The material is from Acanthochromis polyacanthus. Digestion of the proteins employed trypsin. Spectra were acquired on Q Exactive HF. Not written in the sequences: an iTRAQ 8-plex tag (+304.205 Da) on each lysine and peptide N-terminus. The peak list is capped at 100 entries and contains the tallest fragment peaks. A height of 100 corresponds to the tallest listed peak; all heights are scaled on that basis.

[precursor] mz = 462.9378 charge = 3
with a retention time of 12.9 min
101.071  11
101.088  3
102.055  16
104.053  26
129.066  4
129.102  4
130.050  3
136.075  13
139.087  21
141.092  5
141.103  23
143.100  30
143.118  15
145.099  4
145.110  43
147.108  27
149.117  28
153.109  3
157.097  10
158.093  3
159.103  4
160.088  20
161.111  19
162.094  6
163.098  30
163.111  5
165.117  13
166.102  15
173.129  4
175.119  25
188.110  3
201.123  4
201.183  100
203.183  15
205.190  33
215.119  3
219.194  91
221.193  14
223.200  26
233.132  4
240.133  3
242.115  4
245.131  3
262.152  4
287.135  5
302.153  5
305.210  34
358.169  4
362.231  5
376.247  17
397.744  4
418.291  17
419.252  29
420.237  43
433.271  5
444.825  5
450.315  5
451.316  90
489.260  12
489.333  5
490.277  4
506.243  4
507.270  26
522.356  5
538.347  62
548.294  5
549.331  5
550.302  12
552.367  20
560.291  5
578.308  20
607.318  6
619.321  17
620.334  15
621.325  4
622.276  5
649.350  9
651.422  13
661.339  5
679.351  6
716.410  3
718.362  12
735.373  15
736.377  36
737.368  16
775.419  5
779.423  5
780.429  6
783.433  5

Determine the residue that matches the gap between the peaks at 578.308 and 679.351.
Gap 101.043: threonine (T), residue mass 101.048.

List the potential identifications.
* DSATGLSK, 99%

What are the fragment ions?
451.316	y1
538.347	y2
420.237	b1
736.377	b5
305.210	intact tag
507.270	b2
578.308	b3
651.422	y3
718.362	b5-H2O
489.260	b2-H2O
550.302	a3
679.351	b4
560.291	b3-H2O
661.339	b4-H2O

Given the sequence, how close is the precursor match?
Expected m/z 462.9398; deviation -4.3 ppm.

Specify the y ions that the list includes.
y1, y2 and y3.

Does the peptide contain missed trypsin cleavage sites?
There are none.

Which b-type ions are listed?
b1, b2, b3, b4 and b5.